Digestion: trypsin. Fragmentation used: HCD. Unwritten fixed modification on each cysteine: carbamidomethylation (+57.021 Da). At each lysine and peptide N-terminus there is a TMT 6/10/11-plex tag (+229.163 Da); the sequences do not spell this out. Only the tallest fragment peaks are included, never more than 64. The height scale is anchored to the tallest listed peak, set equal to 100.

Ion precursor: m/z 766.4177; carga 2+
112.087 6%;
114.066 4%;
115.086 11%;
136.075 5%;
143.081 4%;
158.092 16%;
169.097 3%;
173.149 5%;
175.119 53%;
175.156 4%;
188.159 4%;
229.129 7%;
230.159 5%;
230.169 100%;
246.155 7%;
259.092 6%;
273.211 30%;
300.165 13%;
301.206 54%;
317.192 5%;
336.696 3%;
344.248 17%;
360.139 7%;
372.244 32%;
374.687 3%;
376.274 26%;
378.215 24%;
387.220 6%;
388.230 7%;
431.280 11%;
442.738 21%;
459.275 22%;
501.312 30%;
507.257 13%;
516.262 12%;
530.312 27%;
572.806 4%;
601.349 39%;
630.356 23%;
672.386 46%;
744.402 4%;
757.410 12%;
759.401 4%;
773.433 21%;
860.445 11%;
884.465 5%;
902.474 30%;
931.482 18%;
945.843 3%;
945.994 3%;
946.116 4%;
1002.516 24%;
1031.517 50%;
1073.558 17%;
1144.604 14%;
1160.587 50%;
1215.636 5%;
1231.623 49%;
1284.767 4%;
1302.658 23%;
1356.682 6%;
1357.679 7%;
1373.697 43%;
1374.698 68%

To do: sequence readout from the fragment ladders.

In neutral form, the 2+ precursor at m/z 766.4177 has a mass of 1530.821 Da.

y-ion series, C-terminus onward, starting at 19.018 (water plus a proton):
y1 175.119: +156.101 = R
y2 246.155: +71.036 = A
y3 317.192: +71.037 = A
y4 388.230: +71.038 = A
y5 501.312: +113.082 = L/I
y6 630.356: +129.044 = E
y7 759.401: +129.045 = E
y8 860.445: +101.044 = T
y9 931.482: +71.037 = A
y10 1002.516: +71.034 = A
y11 1073.558: +71.042 = A
y12 1160.587: +87.029 = S
y13 1231.623: +71.036 = A
The last y ion falls 300.21 short of MH+, which corresponds to A with the terminal +229.16

b-ion series, N-terminus onward, starting at 1.007 (a proton):
b1 301.206: +300.199 = A with the terminal +229.16
b2 372.244: +71.038 = A
b3 459.275: +87.031 = S
b4 530.312: +71.037 = A
b5 601.349: +71.037 = A
b6 672.386: +71.037 = A
b7 773.433: +101.047 = T
b8 902.474: +129.041 = E
b9 1031.517: +129.043 = E
b10 1144.604: +113.087 = L/I
b11 1215.636: +71.032 = A
Mass difference, last b ion to MH+ minus H2O: 298.18 = a stretch that the mass alone does not identify

The peptide comes out as AASAAATEELAAAR, calculated mass 1530.820 Da. The ladders do not distinguish L from I.

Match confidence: 99%
Annotated peaks:
m/z 112.087: immonium R-NH3
m/z 115.086: internal AA-CO
m/z 143.081: internal AA
m/z 158.092: y1-NH3
m/z 175.119: y1
m/z 229.129: y2-NH3
m/z 230.169: tag ion
m/z 246.155: y2
m/z 259.092: internal EE
m/z 273.211: a1
m/z 300.165: y3-NH3
m/z 301.206: b1
m/z 317.192: y3
m/z 344.248: a2
m/z 360.139: internal TEE
m/z 372.244: b2
m/z 388.230: y4
m/z 431.280: a3
m/z 459.275: b3
m/z 501.312: y5
m/z 530.312: b4
m/z 601.349: b5
m/z 630.356: y6
m/z 672.386: b6
m/z 757.410: parent-H2O^2
m/z 759.401: y7
m/z 773.433: b7
m/z 860.445: y8
m/z 884.465: b8-H2O
m/z 902.474: b8
m/z 931.482: y9
m/z 1002.516: y10
m/z 1031.517: b9
m/z 1073.558: y11
m/z 1144.604: b10
m/z 1160.587: y12
m/z 1215.636: b11
m/z 1231.623: y13